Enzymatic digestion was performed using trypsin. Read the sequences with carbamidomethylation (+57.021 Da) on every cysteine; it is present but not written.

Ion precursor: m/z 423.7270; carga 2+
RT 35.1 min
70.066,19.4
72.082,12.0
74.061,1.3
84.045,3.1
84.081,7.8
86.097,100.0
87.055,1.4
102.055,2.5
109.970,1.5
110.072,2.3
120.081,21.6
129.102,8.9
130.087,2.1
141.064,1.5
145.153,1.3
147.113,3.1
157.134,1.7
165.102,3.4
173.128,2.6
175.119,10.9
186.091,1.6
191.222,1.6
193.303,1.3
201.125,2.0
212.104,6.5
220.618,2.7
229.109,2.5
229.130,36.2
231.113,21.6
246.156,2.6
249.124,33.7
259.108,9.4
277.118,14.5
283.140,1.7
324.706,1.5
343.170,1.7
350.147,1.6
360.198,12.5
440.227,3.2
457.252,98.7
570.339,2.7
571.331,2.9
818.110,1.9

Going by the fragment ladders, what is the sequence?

Precursor (2+) at m/z 423.7270: neutral mass 845.439 Da.

Reading from the C-terminal end, the y series starts at water plus a proton (19.018):
y1 175.119: +156.101 = R
y2 246.156: +71.037 = A
y3 360.198: +114.042 = N
y4 457.252: +97.054 = P
y5 570.339: +113.087 = L/I
What is left from the last y ion to MH+: 276.11 = a gap that could be E + F

The steps fix <gap 276.11>LPNAR, where a mass stands for residues that they leave open. Mass does not tell L from I, so L stands for either.

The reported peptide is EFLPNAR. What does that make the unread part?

EF accounts for the 276.11 gap (calc. 276.111).
The peptide's calculated mass is 845.440 Da.

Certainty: 99%
Annotated peaks: {"70.07": "imm(P)", "84.05": "imm(E-H2O)", "86.10": "imm(L/I)", "87.06": "imm(N)", "102.06": "a(1)", "120.08": "imm(F)", "175.12": "y(1)", "212.10": "PN internal", "220.62": "y(4)-NH3++", "229.13": "y(4)++", "246.16": "y(2)", "249.12": "a(2)", "259.11": "b(2)-H2O", "277.12": "b(2)", "283.14": "PNA internal", "343.17": "y(3)-NH3", "360.20": "y(3)", "440.23": "y(4)-NH3", "457.25": "y(4)", "570.34": "y(5)"}